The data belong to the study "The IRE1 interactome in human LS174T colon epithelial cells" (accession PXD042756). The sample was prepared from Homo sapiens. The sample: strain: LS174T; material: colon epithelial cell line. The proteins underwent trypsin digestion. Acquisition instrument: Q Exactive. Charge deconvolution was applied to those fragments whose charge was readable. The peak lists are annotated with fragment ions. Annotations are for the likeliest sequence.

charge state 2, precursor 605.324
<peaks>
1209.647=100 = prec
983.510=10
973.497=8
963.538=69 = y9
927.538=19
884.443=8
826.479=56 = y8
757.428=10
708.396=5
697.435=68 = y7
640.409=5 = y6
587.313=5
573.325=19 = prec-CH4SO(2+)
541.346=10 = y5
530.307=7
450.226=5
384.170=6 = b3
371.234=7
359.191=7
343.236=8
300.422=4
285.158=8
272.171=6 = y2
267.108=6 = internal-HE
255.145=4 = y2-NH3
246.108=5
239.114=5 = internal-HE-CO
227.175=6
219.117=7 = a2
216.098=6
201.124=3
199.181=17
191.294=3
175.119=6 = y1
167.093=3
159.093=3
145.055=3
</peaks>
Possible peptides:
* M(ox)VHEGVAVVPR [99%]
Monoisotopic mass: 1208.6336 Da
Explained intensity: 70%
Backbone bonds with an ion: 7 of 10
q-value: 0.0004
Neutral mass: 1208.633 Da
Specificity: one end was not made by the enzyme
Residues the ladder does not order: M1-V2, A7-V9